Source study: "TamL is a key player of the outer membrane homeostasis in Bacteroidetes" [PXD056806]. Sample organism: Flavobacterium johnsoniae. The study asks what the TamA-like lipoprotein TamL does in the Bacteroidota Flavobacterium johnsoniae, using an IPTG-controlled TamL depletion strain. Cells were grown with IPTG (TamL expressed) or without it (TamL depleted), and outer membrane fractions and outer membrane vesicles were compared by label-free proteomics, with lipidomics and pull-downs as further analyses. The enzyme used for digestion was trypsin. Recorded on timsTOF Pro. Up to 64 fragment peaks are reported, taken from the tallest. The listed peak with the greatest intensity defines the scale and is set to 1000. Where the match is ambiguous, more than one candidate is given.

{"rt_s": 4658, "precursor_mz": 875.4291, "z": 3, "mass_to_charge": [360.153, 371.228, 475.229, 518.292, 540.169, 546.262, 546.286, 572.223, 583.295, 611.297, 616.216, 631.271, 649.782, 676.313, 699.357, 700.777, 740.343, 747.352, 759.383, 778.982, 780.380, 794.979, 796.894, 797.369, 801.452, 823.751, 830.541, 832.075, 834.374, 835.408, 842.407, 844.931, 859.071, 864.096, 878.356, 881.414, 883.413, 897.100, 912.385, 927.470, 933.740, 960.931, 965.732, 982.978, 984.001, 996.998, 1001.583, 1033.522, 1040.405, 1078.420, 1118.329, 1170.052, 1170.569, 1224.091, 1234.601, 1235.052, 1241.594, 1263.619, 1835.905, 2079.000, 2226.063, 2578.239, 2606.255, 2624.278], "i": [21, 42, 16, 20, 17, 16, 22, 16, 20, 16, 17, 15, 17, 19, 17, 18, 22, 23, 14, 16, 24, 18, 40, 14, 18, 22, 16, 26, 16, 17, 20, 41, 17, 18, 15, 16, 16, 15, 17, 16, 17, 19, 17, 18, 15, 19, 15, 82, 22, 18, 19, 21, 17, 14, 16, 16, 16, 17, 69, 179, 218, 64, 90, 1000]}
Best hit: VGELFNEFYQNHLPFDLTNAQK
P(correct): 90%
Mods: none
Chemical formula: C121H174N30O36
Theoretical neutral mass: 2623.2707 Da
Mass error: -2.0 ppm
Matched intensity: 61%
Bonds covered: 9 of 21
Explained peaks: 1033.522 is y9; 699.357 is y12++ +NHL; 844.931 is y14++ +YQ; 982.978 is y16++ +EF; 2079.000 is y17 +N; 2226.063 is y18 +F; 1234.601 is y20++ +EL; 842.407 is y21+++ +G; 546.286 is b5; 1835.905 is b15; 2624.278 is precursor; 360.153 is int. PFD